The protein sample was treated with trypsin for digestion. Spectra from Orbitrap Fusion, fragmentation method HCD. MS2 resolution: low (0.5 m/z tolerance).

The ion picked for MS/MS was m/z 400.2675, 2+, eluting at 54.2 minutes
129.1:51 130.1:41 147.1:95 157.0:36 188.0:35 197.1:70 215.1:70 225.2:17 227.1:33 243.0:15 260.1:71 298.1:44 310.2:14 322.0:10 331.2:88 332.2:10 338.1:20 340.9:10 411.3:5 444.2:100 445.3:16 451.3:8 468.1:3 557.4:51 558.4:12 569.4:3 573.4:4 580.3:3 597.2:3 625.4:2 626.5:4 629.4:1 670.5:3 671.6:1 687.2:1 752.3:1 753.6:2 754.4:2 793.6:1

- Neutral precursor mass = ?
  798.520 Da, calculated as (m/z − 1.00728) × 2.

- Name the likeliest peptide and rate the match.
  ELILAIK
Est. probability: 95%

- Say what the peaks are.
  y1 147.1; y2 260.1; y3 331.2; y4 444.2; y5 557.4; y6 670.5; b2 243.0; y1-H2O 129.1; b2-H2O 225.2; b3-H2O 338.1; b4-H2O 451.3; a2 215.1; a6 625.4; y4 13C 445.3; y5 13C 558.4; y6 13C 671.6

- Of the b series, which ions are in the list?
  b2.

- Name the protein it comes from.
  H(+)/Cl(-) exchange transporter 4 (Clcn4, Q61418), residues 640 to 646; the same sequence is also encoded elsewhere (other genes: 1).

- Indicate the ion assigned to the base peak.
  m/z 444.2 = y4; the last 4 residues (LAIK), charge 1+.